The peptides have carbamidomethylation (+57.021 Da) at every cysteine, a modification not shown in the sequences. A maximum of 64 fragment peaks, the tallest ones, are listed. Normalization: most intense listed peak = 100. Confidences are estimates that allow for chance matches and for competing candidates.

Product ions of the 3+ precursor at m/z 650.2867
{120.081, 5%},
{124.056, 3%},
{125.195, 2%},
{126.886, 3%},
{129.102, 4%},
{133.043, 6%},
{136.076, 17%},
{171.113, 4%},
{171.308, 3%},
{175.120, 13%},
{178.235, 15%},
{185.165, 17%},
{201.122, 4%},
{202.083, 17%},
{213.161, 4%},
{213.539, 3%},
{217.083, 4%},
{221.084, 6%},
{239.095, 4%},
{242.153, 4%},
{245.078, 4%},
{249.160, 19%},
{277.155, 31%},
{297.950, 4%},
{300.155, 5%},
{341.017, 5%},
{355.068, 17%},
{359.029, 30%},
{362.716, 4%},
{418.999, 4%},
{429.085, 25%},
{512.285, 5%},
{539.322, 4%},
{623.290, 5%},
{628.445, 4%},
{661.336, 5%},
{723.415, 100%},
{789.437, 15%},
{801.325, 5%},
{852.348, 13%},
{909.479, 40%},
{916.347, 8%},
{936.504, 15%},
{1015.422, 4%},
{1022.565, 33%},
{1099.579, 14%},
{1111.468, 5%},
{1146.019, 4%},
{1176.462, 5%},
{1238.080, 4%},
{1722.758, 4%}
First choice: VLESTMICVDNSDYM[Oxidation]R (fairly confident)
Modified residues: oxidation on M15 | Cleavages seen: 5 of 15 | Observed mass: 1947.838 Da
Peak labels:
m/z 133.04: immonium C(cam)
m/z 136.08: immonium Y
m/z 175.12: y1
m/z 185.17: a2
m/z 213.16: b2
m/z 801.33: y6
m/z 852.35: y7-CH4SO
m/z 916.35: y7
m/z 1015.42: y8

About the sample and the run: Species listed for the study: Spodoptera frugiperda and Trichoplusia ni. The sample: strain: High Five; material: cells; extract: tryptic peptides, high pH reversed-phase prefractionated; method: MaxQuant Andromeda peak list, HCD FTMS. The digest was prepared with trypsin. Fragments with a clear isotope pattern were recalculated as singly charged ions.